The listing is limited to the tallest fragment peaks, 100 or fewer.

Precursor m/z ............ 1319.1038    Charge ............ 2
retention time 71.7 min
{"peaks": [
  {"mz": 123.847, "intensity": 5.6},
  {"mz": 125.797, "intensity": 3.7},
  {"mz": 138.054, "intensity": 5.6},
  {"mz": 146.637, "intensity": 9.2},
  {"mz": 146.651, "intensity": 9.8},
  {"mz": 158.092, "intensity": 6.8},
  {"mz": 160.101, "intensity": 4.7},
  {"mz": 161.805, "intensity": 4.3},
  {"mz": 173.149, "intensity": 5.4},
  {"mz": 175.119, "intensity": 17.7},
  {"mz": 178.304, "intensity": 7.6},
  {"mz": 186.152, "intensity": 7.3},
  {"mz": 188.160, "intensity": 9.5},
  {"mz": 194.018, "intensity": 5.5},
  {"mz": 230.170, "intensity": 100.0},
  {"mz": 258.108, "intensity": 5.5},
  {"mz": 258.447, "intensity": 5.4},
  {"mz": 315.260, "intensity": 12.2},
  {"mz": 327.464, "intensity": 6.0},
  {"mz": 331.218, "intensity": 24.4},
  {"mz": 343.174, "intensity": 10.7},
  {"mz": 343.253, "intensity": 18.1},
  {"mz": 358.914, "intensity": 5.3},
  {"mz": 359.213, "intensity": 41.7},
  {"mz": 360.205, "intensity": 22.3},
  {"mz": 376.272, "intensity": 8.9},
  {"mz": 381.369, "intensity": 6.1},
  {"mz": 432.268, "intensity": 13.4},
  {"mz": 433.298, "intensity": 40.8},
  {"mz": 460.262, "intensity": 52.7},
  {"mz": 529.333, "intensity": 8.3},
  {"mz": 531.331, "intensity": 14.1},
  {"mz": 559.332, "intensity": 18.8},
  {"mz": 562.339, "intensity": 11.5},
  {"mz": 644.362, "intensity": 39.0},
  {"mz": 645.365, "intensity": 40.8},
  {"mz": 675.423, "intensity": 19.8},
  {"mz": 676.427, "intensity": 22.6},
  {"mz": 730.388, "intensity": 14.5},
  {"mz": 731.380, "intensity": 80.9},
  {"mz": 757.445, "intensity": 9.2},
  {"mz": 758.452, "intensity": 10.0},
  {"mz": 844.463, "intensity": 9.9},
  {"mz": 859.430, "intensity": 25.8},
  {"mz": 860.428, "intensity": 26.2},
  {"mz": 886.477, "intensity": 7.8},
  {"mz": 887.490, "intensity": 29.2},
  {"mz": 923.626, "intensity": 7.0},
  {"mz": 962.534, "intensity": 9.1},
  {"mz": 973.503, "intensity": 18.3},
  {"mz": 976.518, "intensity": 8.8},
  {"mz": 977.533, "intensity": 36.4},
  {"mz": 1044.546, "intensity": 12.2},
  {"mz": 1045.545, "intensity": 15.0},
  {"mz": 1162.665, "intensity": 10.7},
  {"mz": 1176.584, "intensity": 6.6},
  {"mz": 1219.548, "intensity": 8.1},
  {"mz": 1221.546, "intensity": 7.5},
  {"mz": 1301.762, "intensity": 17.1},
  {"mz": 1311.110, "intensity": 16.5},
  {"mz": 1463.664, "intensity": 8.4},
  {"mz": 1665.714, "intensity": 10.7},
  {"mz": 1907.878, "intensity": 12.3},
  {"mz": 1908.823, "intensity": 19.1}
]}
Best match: [+229.1629]-ETVGDLEAMNEMNDELQENAR (0.99)
PTMs: a TMT 6/10/11-plex tag on the N-terminus
Chemical formula: C103[13C]4H174N29[15N]O43S2
Theoretical neutral mass: 2636.1897 Da
Precursor error: +1.3 ppm
Explained intensity: 49%
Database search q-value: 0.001
Neutral mass: 2636.193 Da
Residues the ladder does not order: G4-D5, M9-E11, M12-D14, L16-E18, N19-A20
Ions assigned:
y1-NH3: 158.092
y1: 175.119
intact tag: 230.170
a1: 331.218
y3-NH3: 343.174
b1: 359.213
y3: 360.205
a2: 432.268
b2: 460.262
a3: 531.331
b3: 559.332
y6: 730.388
b5: 731.380
b6: 844.463
y7: 859.430
y7 M+1: 860.428
b7: 973.503
b8: 1044.546
b8 M+1: 1045.545
y10: 1219.548

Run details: Organisms in this study: Homo sapiens and Mus musculus. Lysis, reduction/alkylation, SP3 trypsin digestion, TMT isobaric labelling, pooling, offline high pH reversed-phase fractionation; nanoLC C18 with DDA on Orbitrap Fusion Lumos, positive mode. Conditions of this sample: method: TMT isobaric labelling, high pH reversed-phase fractionation, nanoLC-MS/MS DDA; fraction: fraction 3. The protease used was trypsin. MS2 fragmentation method: HCD.